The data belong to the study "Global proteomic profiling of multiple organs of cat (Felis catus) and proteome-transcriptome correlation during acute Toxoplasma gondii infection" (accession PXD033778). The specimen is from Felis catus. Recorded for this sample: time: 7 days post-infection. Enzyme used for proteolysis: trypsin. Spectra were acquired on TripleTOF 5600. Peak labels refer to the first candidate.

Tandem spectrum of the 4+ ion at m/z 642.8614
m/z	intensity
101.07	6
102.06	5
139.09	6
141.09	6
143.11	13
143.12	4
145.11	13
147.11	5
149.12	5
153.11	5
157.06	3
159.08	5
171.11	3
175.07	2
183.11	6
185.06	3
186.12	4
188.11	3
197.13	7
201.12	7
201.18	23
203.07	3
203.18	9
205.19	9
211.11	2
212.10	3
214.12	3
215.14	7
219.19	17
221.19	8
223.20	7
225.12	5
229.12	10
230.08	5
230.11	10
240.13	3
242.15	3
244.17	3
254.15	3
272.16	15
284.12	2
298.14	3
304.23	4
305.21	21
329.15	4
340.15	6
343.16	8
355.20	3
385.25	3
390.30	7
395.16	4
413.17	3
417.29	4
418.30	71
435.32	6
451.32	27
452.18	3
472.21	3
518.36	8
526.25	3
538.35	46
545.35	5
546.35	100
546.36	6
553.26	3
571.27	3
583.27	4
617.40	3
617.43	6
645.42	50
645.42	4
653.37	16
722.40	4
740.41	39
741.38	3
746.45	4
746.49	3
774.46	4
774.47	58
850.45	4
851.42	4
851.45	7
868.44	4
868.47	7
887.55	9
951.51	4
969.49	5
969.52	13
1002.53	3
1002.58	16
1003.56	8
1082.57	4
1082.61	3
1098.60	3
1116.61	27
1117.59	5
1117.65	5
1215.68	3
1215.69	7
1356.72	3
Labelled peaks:
| m/z | ion |
|---|---|
| 451.32 | y1 +K[+304.2054] |
| 538.35 | y2 +S |
| 653.37 | y3 +D |
| 740.41 | y4 +S |
| 868.47 | y5 +Q |
| 969.52 | y6 +T |
| 1082.61 | y7 +L |
| 418.30 | b1 +[+304.2054]-L |
| 546.36 | b2 +Q |
| 645.42 | b3 +V |
| 774.47 | b4 +E |
| 887.55 | b5 +L |
| 1002.58 | b6 +D |
| 1116.61 | b7 +N |
| 1215.69 | b8 +V |
| 722.40 | y4-H2O |
| 850.45 | y5-H2O |
| 851.45 | y5-NH3 |
| 951.51 | y6-H2O |
| 1098.60 | b7-H2O |
| 1356.72 | b10-NH3 |
| 390.30 | a1 |
| 518.36 | a2 |
| 617.43 | a3 |
| 143.12 | GL-CO internal |
| 159.08 | TG internal |
| 171.11 | GL internal |
| 175.07 | SD-CO internal |
| 183.11 | VT-H2O internal |
| 185.06 | SD-H2O internal |
| 186.12 | NV-CO internal |
| 197.13 | LT-H2O internal |
| 201.12 | VT internal |
| 203.07 | SD internal |
| 211.11 | VE-H2O internal |
| 212.10 | TQ-H2O internal |
| 214.12 | NV internal |
| 215.14 | LT internal |
| 229.12 | VE internal |
| 230.08 | DN internal |
| 230.11 | TQ internal |
| 254.15 | TGL-H2O internal |
| 272.16 | TGL internal |
| 329.15 | DNV internal |
| 343.16 | LDN internal |
| 385.25 | TGLL internal |
| 101.07 | imm Q |
| 102.06 | imm E |
| 305.21 | whole tag |
First choice: [+304.2054]-LQVELDNVTGLLTQSDSK[+304.2054] (99%)
Mods: an iTRAQ 8-plex tag on the N-terminus and an iTRAQ 8-plex tag on K18
Molecular formula: C97[13C]14H190N28[15N]2O38
Theoretical neutral mass: 2567.4268 Da
Bond coverage: 15 of 17
Source protein: Myosin-9 (MYH9, A0ABI7YXZ1)
Organism: Felis catus
Measured neutral mass: 2567.416 Da
Order not fixed by the main ion series: T9-L11